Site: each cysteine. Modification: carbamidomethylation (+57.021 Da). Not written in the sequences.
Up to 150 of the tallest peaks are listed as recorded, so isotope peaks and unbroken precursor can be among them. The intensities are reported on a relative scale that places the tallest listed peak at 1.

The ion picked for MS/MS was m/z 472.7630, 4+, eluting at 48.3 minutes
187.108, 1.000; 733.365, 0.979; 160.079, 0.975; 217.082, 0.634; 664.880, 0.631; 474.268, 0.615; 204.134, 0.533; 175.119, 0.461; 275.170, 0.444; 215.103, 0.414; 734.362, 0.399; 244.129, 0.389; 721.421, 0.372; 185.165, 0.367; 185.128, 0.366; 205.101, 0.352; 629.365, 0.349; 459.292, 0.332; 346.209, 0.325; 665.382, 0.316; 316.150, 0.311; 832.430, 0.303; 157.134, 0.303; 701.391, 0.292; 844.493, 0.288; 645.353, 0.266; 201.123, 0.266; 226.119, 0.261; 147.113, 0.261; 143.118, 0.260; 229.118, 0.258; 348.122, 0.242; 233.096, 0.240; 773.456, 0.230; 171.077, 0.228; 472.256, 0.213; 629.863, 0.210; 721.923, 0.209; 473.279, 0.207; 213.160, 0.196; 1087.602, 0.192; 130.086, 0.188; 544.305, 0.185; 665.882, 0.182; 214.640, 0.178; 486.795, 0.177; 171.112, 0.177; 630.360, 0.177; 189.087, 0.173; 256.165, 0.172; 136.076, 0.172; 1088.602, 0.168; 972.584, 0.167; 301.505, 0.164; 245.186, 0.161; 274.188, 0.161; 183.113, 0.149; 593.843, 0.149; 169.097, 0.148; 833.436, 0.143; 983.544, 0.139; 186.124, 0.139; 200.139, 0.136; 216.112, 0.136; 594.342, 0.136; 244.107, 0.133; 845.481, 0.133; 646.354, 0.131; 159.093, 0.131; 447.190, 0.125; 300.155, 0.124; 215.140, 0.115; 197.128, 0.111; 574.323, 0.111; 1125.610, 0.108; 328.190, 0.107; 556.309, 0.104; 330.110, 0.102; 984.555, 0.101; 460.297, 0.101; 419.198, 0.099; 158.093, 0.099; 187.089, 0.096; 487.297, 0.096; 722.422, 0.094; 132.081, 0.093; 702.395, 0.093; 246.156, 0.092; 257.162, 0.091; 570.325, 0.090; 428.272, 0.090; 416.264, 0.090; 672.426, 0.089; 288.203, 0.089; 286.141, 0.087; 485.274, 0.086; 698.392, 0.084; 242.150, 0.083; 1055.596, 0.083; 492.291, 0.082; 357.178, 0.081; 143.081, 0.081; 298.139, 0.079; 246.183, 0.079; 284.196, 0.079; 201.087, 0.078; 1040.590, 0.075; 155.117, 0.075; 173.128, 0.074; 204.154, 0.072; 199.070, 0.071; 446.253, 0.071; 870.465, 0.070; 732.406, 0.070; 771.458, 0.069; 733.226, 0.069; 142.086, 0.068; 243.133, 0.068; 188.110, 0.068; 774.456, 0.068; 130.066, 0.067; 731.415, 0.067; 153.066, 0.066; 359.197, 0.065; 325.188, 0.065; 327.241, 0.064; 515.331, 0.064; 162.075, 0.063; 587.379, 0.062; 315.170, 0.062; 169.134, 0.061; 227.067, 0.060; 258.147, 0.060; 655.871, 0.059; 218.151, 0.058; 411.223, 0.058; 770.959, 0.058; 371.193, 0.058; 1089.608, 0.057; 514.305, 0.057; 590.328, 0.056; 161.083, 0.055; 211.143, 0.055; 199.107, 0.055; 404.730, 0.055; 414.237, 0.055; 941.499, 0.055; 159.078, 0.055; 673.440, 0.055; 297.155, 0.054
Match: MTDVIAAVDKAKADIAAGK
Match confidence: 99%
Alternatives: none
Formula: C81H142N22O27S
Share of listed intensity explained: 43%
Bonds covered: 17 of 18
Residues whose order the peaks leave open: M1-T2
Peak assignments:
147.113: y1
204.134: y2
275.170: y3
346.209: y4
459.292: y5
574.323: y6
645.353: y7
773.456: y8
844.493: y9
972.584: y10
486.795: y10 2+
1087.602: y11
544.305: y11 2+
593.843: y12 2+
629.365: y13 2+
664.880: y14 2+
721.421: y15 2+
770.959: y16 2+
514.305: y16 3+
233.096: b2
348.122: b3
447.190: b4
130.086: y1-NH3
186.124: y2-H2O
187.108: y2-NH3
257.162: y3-H2O
258.147: y3-NH3
556.309: y6-H2O
414.237: y9-NH3 2+
655.871: y14-H2O 2+
330.110: b3-H2O
205.101: a2
419.198: a4
242.150: int AAV
256.165: int IAA
284.196: int VIA
286.141: int AVD
298.139: int TDV-H2O
300.155: int ADI
316.150: int TDV
357.178: int AAVD
371.193: int ADIA
188.110: y2-NH3 iso1
460.297: y5 iso1
487.297: y10 2+ iso1
594.342: y12 2+ iso1
629.863: y13 2+ iso1
630.360: y13 2+ iso2
646.354: y7 iso1
665.382: y14 2+ iso1
665.882: y14 2+ iso2
721.923: y15 2+ iso1
722.422: y15 2+ iso2
771.458: y16 2+ iso1
774.456: y8 iso1
1088.602: y11 iso1
1089.608: y11 iso2

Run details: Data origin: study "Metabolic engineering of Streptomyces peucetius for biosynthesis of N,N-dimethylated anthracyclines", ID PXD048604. Material from Streptomyces peucetius subsp. caesius was analysed. The sample was digested using trypsin. Recorded with HCD fragmentation (instrument: Q Exactive HF).